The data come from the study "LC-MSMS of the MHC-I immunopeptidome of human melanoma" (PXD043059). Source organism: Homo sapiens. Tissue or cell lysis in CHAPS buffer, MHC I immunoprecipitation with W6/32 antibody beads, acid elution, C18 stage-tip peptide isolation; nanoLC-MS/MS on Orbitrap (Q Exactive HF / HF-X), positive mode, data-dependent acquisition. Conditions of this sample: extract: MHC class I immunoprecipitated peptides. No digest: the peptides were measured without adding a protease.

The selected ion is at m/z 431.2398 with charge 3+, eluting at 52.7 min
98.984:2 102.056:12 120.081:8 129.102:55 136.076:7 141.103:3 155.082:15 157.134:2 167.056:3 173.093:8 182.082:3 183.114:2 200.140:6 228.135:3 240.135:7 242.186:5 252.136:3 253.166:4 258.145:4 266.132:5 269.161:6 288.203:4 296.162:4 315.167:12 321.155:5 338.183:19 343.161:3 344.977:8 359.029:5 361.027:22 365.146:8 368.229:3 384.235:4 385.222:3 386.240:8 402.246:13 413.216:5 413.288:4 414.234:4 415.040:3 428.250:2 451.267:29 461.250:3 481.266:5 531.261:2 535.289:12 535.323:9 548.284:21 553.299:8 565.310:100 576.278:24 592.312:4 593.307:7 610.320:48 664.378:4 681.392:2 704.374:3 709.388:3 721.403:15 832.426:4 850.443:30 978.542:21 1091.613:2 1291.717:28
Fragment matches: 182.082 [y1 +Y], 338.183 [y2 +R], 451.267 [y3 +I], 565.310 [y4 +N], 664.378 [y5 +V], 721.403 [y6 +G], 850.443 [y7 +E], 978.542 [y8 +K], 1091.613 [y9 +I], 321.155 [y2-NH3], 548.284 [y4-NH3], 704.374 [y6-NH3], 832.426 [y7-H2O], 296.162 [b3-H2O], 553.299 [b5-H2O], 610.320 [b6-H2O], 709.388 [b7-H2O], 102.056 [a1], 173.093 [a2], 200.140 [NI-CO internal], 228.135 [NI internal], 240.135 [KE-H2O internal], 242.186 [IK internal], 258.145 [KE internal], 315.167 [KEG internal], 384.235 [NIR internal], 414.234 [KEGV internal], 428.250 [IKEG internal], 136.076 [Imm-Y]
Sequence: EAIKEGVNIRY (secure, 99%)
Modifications: none | Chemical formula: C57H94N16O18 | Error: +3.4 ppm | Matched intensity: 57% | Backbone bonds with an ion: 9 of 10 | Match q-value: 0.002 | From protein: Nuclear pore complex protein Nup133 (NUP133, Q8WUM0) | Position in protein: 332-342 | Taxon: Homo sapiens | Neutral mass: 1290.698 Da | Order not shown by the fragments: E1-A2